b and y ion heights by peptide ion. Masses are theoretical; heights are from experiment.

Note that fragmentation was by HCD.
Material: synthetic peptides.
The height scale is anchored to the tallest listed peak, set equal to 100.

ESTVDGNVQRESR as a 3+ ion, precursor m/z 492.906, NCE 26
175.119	1	y1
217.082	1	b2
262.151	2	y2
274.151	1	y4++
318.130	1	b3
338.180	1	y5++
387.714	1	y6++
391.194	1	y3
417.198	1	b4
444.736	1	y7++
473.247	33	y8++
530.760	100	y9++
532.225	1	b5
580.294	23	y10++
630.818	17	y11++
674.334	4	y12++
1086.517	1	b10

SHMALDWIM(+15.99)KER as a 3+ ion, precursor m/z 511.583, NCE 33
175.119	22	y1
216.632	1	y3++
225.098	100	b2
290.150	7	y4++
304.162	11	y2
328.147	1	b6++
346.692	7	y5++
356.139	26	b3
421.187	3	b7++
427.176	16	b4
432.257	23	y3
439.731	22	y6++
477.729	1	b8++
497.245	8	y7++
540.260	9	b5
553.787	10	y8++
579.292	40	y4
589.305	17	y9++
654.826	25	y10++
655.287	38	b6
679.815	1	b11++
692.376	13	y5
723.355	1	y11++
841.366	15	b7
878.455	5	y6
954.450	2	b8
993.482	7	y7
1106.566	2	y8
1177.603	1	y9

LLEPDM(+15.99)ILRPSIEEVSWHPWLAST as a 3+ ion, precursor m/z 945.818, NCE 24
120.066	14	y1
207.098	38	y2
227.175	4	b2
278.135	6	y3
549.305	31	b9++
597.831	5	b10++
674.351	21	y6
762.411	12	b13++
811.410	12	y7
826.932	15	b14++
869.925	20	y15++
876.466	13	b15++
919.982	9	b16++
997.489	11	y8
1004.518	5	y17++
1081.551	20	b18++
1084.521	31	y9
1097.602	100	b9
1183.589	10	y10
1223.117	23	b20++
1240.618	5	y21++
1279.659	39	b21++
1312.632	10	y11
1315.178	70	b22++
1358.694	11	b23++
1394.771	8	b12
1441.675	10	y12
1652.856	5	b14
1738.844	27	y15